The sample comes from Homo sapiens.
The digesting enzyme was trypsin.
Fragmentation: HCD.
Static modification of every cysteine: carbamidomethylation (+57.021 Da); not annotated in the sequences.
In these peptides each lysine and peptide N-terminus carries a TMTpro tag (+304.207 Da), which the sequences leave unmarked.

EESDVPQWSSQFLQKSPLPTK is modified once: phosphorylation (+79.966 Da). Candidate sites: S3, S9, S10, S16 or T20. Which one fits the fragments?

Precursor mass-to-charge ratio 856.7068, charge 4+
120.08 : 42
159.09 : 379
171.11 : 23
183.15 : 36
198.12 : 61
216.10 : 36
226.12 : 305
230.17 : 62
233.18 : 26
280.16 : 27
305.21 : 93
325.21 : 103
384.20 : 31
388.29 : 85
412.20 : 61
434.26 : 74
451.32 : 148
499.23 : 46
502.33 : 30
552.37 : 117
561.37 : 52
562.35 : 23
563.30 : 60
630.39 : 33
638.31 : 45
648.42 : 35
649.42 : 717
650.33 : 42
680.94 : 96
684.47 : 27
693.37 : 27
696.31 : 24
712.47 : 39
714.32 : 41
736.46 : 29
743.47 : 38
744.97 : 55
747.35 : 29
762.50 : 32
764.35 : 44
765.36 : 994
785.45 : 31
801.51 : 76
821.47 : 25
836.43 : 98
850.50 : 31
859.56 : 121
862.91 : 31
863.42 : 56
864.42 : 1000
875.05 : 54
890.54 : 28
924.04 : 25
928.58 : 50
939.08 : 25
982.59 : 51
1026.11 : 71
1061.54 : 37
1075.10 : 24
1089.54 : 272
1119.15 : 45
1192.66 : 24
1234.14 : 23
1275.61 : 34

Agreement with y2 at 552.37, y3 at 649.42 and y5 at 859.56 is found for S16 but not for T20. Modification at S16 explains y9^2+ at 850.50 and y10^2+ at 924.04; modification at S10 does not. Supporting ion data: y9^2+ at 850.50 and y10^2+ at 924.04. Fit: S16, not S9. The residue carrying it is S16: EESDVPQWSSQFLQKS(ph)PLPTK.

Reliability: 99%
Annotation:
451.32	y1
552.37	y2
649.42	y3
325.21	y3^2+
762.50	y4
859.56	y5
850.50	y9^2+
924.04	y10^2+
1075.10	y13^2+
434.26	b1
563.30	b2
650.33	b3
765.36	b4
864.42	b5
1089.54	b7
1275.61	b8
928.58	y6-98
680.94	y7-98^2+
744.97	y8-98^2+
785.45	y8-17^2+
801.51	y9-98^2+
875.05	y10-98^2+
939.08	y11-98^2+
982.59	y12-98^2+
1026.11	y13-98^2+
1119.15	y14-98^2+
747.35	b4-18
1234.14	b16-98^2+
836.43	a5
1061.54	a7
198.12	PQ-28 internal
216.10	SQ internal
226.12	PQ internal
412.20	PQW internal
499.23	PQWS internal
561.37	QK internal
714.32	PQWSSQ internal
120.08	imm. F
159.09	imm. W
305.21	whole tag